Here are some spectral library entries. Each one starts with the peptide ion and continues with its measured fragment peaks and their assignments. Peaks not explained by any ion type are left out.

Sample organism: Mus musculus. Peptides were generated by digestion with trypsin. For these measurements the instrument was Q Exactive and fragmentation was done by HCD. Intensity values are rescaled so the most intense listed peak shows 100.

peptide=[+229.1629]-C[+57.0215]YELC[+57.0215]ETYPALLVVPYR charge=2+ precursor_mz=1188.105
136.0760,36 [imm(Y)]
141.1026,12 [internal PA-CO]
158.0927,12 [y1-NH3]
169.0974,37 [internal PA]
175.1194,41 [y1]
230.1707,97 [intact tag]
233.1287,24 [internal YP-CO]
261.1239,14 [internal YP]
282.1817,34 [internal PAL]
362.2064,76 [a1]
390.2016,100 [b1]
395.2669,16 [internal PALL]
418.2089,30 [y3-NH3]
435.2358,45 [y3]
494.3351,16 [internal PALLV]
525.2704,29 [a2]
534.3047,22 [y4]
553.2650,32 [b2]
633.3729,13 [y5]
654.3121,38 [a3]
682.3079,98 [b3]
795.3912,31 [b4]
927.4270,10 [a5]
955.4240,19 [b5]
1027.6323,35 [y9]
1084.4672,15 [b6]
1167.5063,13 [b7-H2O]
1168.5066,16 [b7-H2O iso1]
1185.5068,11 [b7]
1190.6898,10 [y10]
1291.7386,10 [y11]
1348.5872,12 [b8]
Confidence: near certain, 99%